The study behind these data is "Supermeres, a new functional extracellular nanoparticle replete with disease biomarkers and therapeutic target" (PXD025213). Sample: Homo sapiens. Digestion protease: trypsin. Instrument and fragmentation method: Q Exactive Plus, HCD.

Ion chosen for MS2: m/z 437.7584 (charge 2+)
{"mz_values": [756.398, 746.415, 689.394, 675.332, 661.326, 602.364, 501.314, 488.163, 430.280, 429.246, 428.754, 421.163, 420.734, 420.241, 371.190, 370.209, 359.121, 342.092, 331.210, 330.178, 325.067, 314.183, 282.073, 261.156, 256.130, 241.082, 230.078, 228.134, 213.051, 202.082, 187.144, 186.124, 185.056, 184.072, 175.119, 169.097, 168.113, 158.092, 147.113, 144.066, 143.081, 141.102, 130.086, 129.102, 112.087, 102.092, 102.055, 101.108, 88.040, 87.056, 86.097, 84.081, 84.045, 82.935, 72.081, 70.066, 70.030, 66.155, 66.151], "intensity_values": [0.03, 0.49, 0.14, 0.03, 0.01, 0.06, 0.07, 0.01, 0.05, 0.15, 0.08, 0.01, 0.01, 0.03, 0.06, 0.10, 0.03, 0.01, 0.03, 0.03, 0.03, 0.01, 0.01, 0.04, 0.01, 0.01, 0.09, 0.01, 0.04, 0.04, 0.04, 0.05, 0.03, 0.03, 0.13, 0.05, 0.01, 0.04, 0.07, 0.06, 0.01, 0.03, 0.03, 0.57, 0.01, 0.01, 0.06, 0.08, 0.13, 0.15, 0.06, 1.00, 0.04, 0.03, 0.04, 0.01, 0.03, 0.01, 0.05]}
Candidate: KGSTAVGVR
Match probability: 99%
Modified residues: none | Calculated mass: 873.5032 Da | Precursor mass error: -1.1 ppm | Intensity explained: 55% | Backbone bonds with an ion: 7 of 8 | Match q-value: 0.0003 | Protein's organism: Homo sapiens | Order not shown by the fragments: G7-V8
Assignments: 72.08 V immonium | 84.08 K-NH3 immonium | 101.11 a1 | 112.09 R-NH3 immonium | 158.09 y1-NH3 | 168.11 b2-H2O | 169.10 b2-NH3 | 175.12 y1 | 186.12 b2 | 228.13 AVG internal | 256.13 b3-NH3 | 314.18 y3-NH3 | 331.21 y3 | 428.75 precursor-H2O++ | 429.25 precursor-NH3++ | 430.28 y4 | 501.31 y5 | 602.36 y6 | 689.39 y7 | 746.42 y8